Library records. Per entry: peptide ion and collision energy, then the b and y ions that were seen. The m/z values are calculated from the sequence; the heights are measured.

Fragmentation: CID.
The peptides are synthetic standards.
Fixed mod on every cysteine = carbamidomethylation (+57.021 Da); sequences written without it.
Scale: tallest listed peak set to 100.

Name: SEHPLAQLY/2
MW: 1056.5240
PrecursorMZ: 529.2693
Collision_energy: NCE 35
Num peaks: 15
182.081 34 y(1)
217.082 1 b(2)
295.165 30 y(2)
354.141 5 b(3)
382.190 7 b(7)^2+
421.232 3 y(7)^2+
423.224 8 y(3)
438.732 100 b(8)^2+
494.261 5 y(4)
564.278 8 b(5)
635.315 14 b(6)
704.398 6 y(6)
763.373 53 b(7)
841.457 2 y(7)
876.457 89 b(8)

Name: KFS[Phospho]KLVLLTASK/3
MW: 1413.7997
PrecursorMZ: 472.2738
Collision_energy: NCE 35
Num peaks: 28
147.113 2 y(1)
203.618 1 y(4)^2+
234.145 4 y(2)
260.160 5 y(5)^2+
276.171 14 b(2)
286.136 1 b(4)^2+
305.182 12 y(3)
316.703 12 y(6)^2+
366.237 5 y(7)^2+
392.212 30 b(6)^2+
406.230 67 y(4)
422.779 7 y(8)^2+
443.169 4 b(3)
448.754 29 b(7)^2+
486.826 2 y(9)^2+
505.296 19 b(8)^2+
519.314 80 y(5)
555.820 9 b(9)^2+
570.325 3 y(10)^2+
571.264 11 b(4)
632.398 100 y(6)
634.854 5 b(11)^2+
643.860 8 y(11)^2+
684.348 10 b(5)
731.466 13 y(7)
783.416 11 b(6)
844.550 1 y(8)
896.500 4 b(7)

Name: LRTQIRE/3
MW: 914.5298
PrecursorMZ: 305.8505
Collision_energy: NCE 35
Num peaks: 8
148.060 1 y(1)
250.153 2 b(4)^2+
270.192 4 b(2)
323.680 100 y(5)^2+
384.746 4 b(6)^2+
401.730 7 y(6)^2+
417.246 7 y(3)
499.299 4 b(4)

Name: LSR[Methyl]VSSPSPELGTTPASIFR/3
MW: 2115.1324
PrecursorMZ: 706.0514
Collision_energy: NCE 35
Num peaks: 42
297.174 1 y(5)^2+
322.187 6 y(2)
322.690 1 b(6)^2+
345.700 7 y(6)^2+
371.240 2 b(3)
396.224 2 y(7)^2+
414.732 4 b(8)^2+
435.271 3 y(3)
463.259 3 b(9)^2+
470.309 2 b(4)
475.259 10 y(9)^2+
527.780 29 b(10)^2+
531.801 6 y(10)^2+
557.341 8 b(5)
584.322 48 b(11)^2+
593.341 7 y(5)
596.322 5 y(11)^2+
612.833 25 b(12)^2+
644.373 27 b(6)
663.357 28 b(13)^2+
688.364 28 y(13)^2+
690.393 100 y(6)
713.880 5 b(14)^2+
736.891 3 y(14)^2+
741.425 2 b(7)
780.407 2 y(15)^2+
791.441 23 y(7)
797.925 4 b(16)^2+
823.923 3 y(16)^2+
828.457 50 b(8)
841.441 3 b(17)^2+
873.457 3 y(17)^2+
892.489 19 y(8)
897.983 3 b(18)^2+
949.510 44 y(9)
958.515 3 y(18)^2+
971.518 4 b(19)^2+
1054.553 15 b(10)
1062.594 5 y(10)
1167.637 6 b(11)
1224.658 2 b(12)
1426.754 2 b(14)

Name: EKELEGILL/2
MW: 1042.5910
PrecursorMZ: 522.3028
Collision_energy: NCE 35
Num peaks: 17
245.186 100 y(2)
258.145 2 b(2)
358.270 3 y(3)
387.187 2 b(3)
400.213 6 b(7)^2+
415.292 38 y(4)
456.755 64 b(8)^2+
457.781 9 y(8)^2+
500.271 16 b(4)
544.334 18 y(5)
629.314 22 b(5)
657.418 5 y(6)
686.336 2 b(6)
786.461 15 y(7)
799.420 65 b(7)
912.504 35 b(8)
914.556 8 y(8)

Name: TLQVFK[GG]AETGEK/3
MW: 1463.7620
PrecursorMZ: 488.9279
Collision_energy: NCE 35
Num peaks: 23
215.139 19 b(2)
217.616 2 y(4)^2+
333.177 71 y(3)
343.198 7 b(3)
416.240 5 b(6)^2+
434.225 9 y(4)
438.725 15 y(7)^2+
442.266 9 b(4)
451.758 4 b(7)^2+
512.259 28 y(8)^2+
516.280 2 b(8)^2+
561.793 22 y(9)^2+
563.267 9 y(5)
566.803 2 b(9)^2+
589.334 7 b(5)
595.314 1 b(10)^2+
625.822 100 y(10)^2+
634.304 21 y(6)
659.836 5 b(11)^2+
682.364 10 y(11)^2+
831.472 1 b(6)
876.442 1 y(7)
1023.511 2 y(8)

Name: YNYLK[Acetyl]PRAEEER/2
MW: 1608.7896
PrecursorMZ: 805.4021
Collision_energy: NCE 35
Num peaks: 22
278.114 11 b(2)
304.162 39 y(2)
433.204 16 y(3)
441.177 18 b(3)
443.723 3 y(7)^2+
489.264 1 b(7)^2+
528.775 4 y(8)^2+
554.261 4 b(4)
562.247 3 y(4)
585.317 5 y(9)^2+
633.284 10 y(5)
666.849 12 y(10)^2+
718.346 1 b(11)^2+
723.870 6 y(11)^2+
724.366 6 b(5)
886.438 11 y(7)
977.520 8 b(7)
1048.557 3 b(8)
1056.543 3 y(8)
1177.600 29 b(9)
1306.643 100 b(10)
1435.685 33 b(11)

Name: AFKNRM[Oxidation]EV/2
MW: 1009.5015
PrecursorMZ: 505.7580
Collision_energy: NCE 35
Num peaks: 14
219.113 11 b(2)
247.129 2 y(2)
347.208 9 b(3)
382.697 9 b(6)^2+
394.164 3 y(3)
396.705 100 y(6)^2+
447.219 74 b(7)^2+
461.251 19 b(4)
470.239 47 y(7)^2+
550.265 12 y(4)
617.352 8 b(5)
664.308 72 y(5)
764.387 4 b(6)
792.403 39 y(6)

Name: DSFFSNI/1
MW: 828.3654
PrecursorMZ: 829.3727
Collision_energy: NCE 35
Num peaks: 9
246.145 2 y(2)
333.177 12 y(3)
350.135 32 b(3)
480.245 51 y(4)
497.203 70 b(4)
584.235 83 b(5)
627.314 39 y(5)
698.278 100 b(6)
714.346 7 y(6)

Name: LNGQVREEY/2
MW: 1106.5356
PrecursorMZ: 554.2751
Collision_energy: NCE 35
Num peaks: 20
182.081 18 y(1)
228.134 13 b(2)
285.156 6 b(3)
298.637 1 y(4)^2+
311.124 2 y(2)
399.217 6 b(7)^2+
412.201 2 y(6)^2+
413.214 4 b(4)
440.166 9 y(3)
463.738 100 b(8)^2+
497.733 9 y(8)^2+
512.283 9 b(5)
596.267 32 y(4)
668.384 9 b(6)
695.336 21 y(5)
797.426 11 b(7)
823.394 7 y(6)
880.416 43 y(7)
926.469 22 b(8)
994.459 5 y(8)